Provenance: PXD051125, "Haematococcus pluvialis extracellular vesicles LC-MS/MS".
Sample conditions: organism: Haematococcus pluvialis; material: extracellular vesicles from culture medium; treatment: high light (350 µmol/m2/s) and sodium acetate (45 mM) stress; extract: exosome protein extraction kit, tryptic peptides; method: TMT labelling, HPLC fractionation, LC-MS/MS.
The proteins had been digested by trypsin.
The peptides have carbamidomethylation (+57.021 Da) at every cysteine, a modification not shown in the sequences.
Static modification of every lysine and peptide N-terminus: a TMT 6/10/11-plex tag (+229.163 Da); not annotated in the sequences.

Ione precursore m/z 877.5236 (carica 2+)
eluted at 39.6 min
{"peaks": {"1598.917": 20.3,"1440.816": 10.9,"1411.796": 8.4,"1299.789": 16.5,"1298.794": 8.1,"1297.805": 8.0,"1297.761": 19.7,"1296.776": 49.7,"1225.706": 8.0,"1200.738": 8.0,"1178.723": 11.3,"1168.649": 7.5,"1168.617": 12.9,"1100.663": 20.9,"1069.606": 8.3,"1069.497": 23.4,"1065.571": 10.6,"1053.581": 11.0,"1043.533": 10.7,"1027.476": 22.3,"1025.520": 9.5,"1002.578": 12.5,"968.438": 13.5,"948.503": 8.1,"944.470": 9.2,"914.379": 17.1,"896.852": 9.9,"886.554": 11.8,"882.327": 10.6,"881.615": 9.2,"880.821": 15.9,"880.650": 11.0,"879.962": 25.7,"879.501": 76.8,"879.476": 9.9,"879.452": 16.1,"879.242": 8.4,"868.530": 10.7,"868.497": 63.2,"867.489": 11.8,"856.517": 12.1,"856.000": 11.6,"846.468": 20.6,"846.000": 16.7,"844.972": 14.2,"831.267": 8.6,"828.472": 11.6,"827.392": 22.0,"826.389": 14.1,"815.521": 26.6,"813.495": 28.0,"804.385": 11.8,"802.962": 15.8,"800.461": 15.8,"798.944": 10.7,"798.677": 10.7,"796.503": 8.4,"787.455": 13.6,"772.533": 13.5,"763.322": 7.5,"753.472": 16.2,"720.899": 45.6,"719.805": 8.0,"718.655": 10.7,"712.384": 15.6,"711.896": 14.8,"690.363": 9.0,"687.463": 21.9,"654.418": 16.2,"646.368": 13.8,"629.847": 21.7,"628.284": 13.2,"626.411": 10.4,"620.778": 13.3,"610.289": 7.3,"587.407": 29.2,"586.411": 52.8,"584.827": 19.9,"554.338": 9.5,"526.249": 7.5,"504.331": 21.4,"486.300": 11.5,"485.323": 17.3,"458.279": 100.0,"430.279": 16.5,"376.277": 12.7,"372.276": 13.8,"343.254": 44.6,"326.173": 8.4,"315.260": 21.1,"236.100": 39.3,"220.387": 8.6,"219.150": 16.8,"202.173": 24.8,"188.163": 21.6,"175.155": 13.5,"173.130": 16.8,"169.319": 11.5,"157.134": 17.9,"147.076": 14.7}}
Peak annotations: a1 315.260, b1 343.254, y1 376.277, a2 430.279, b2 458.279, y3 586.411, y4 687.463, b5 753.472, y5 815.521, b6 868.497, prec-H2O++ 868.530, y6 886.554, y8 1100.663, b9 1168.649, y10 1296.776, y11 1411.796
Top hit: IDPVVDAQTPIK
Confidence: secure
Molecular formula: C74[13C]8H138N16[15N]2O23; Theoretical neutral mass: 1753.0391 Da; Bonds covered: 9 of 11; Neutral mass: 1753.033 Da; Termini: one end was not made by the enzyme; Residues whose order the peaks leave open: P3-V4, P10-I11